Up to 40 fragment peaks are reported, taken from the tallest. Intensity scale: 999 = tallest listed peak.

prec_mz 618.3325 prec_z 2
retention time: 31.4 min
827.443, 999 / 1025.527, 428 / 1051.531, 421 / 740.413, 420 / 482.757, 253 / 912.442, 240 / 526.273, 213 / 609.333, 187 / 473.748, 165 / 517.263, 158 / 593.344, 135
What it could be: {"ALSHSFTVFAR": 0.99}
Molecular formula: C57H86N16O15
Calculated mass: 1234.6459 Da
Backbone bonds with an ion: 5 of 10
Observed mass: 1234.650 Da
Stretches of unproven order: A1-L2, T7-R11
Peak annotations:
| m/z | ion |
|---|---|
| 473.75 | y_8-H2O++ |
| 482.76 | y_8++ |
| 517.26 | y_9-H2O++ |
| 526.27 | y_9++ |
| 593.34 | y_5 |
| 609.33 | p-H2O++ |
| 740.41 | y_6 |
| 827.44 | y_7 |
| 1051.53 | y_9 |

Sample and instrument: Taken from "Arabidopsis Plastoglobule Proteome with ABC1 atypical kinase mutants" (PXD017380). The biological source of the sample is Arabidopsis thaliana. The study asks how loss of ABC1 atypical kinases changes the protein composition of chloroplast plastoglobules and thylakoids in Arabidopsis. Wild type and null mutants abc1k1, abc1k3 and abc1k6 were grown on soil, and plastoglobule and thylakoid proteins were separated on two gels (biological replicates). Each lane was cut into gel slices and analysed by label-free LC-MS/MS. Conditions of this sample: strain: Col-0; time: 2.5 weeks growth; medium: soil, 16 hour photoperiod. Protein digestion was performed with trypsin. Source instrument: Q Exactive.